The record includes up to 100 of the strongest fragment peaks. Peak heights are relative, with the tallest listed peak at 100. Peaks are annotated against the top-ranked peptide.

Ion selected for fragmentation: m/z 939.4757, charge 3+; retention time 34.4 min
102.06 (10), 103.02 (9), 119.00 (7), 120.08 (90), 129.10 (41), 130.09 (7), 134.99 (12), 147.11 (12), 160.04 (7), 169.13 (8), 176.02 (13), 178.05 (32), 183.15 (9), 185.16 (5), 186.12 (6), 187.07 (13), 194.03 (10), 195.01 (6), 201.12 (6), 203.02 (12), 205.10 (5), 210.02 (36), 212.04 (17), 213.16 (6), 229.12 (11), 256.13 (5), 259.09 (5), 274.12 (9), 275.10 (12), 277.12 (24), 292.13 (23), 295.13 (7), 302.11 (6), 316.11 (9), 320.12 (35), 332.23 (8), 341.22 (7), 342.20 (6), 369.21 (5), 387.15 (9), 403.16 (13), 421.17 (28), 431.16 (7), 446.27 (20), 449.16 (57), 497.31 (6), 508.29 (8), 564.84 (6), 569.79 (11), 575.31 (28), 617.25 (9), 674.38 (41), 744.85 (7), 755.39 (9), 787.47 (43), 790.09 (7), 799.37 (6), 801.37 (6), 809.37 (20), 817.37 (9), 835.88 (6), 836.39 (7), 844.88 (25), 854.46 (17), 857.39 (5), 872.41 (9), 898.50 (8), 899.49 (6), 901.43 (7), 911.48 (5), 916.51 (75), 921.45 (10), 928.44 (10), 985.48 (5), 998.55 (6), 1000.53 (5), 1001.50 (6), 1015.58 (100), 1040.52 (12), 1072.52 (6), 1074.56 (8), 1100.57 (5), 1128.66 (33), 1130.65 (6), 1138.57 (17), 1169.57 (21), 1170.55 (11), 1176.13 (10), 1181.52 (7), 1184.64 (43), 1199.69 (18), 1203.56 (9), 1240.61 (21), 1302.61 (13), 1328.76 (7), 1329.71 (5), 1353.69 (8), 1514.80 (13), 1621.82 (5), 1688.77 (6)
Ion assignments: 147.11 y_1; 332.23 y_3; 446.27 y_4; 575.31 y_5; 674.38 y_6; 787.47 y_7; 916.51 y_8; 1015.58 y_9; 508.29 y_9 2+; 1128.66 y_10; 564.84 y_10 2+; 1199.69 y_11; 1514.80 y_14; 1000.53 y_18 2+; 1100.57 y_20 2+; 1184.64 y_22 2+; 320.12 b_3; 449.16 b_4; 617.25 b_6; 817.37 b_8; 1203.56 b_11; 1302.61 b_12; 744.85 b_14 2+; 809.37 b_15 2+; 1688.77 b_16; 844.88 b_16 2+; 901.43 b_17 2+; 129.10 y_1-H2O; 130.09 y_1-NH3; 898.50 y_8-H2O; 899.49 y_8-NH3; 998.55 y_9-NH3; 1176.13 y_22-NH3 2+; 302.11 b_3-H2O; 431.16 b_4-H2O; 799.37 b_8-H2O; 928.44 b_9-NH3; 835.88 b_16-H2O 2+; 292.13 a_3; 421.17 a_4; 185.16 internal IV-CO; 186.12 internal GK; 187.07 internal GE; 201.12 internal SL; 205.10 internal GF; 213.16 internal IV; 229.12 internal EV; 256.13 internal PAS; 259.09 internal EE; 277.12 internal FE; 316.11 internal GEE; 342.20 internal IVE; 369.21 internal PASL; 497.31 internal PASLK; 102.06 immonium E; 120.08 immonium F
First choice: N(+0.98)GFEPASLKEEVGEEAIVELVENGKK [98%]
Chemical formula: C123H198N30O45
Theoretical neutral mass: 2815.4127 Da
Error: -2.6 ppm
Share of listed intensity explained: 69%
Bond coverage: 17 of 25
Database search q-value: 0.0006
Protein match: Myosin-9 (Myh9, Q8VDD5)
Position in protein: 39-64
Species: Mus musculus

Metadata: Origin (species): Mus musculus. Sample details: strain: C57BL/6; material: testis lysate; treatment: anti-TSSK2 immunoprecipitation; extract: co-immunoprecipitation on Protein G beads. The digest was prepared with trypsin. Instrument and fragmentation method: Q Exactive HF, HCD.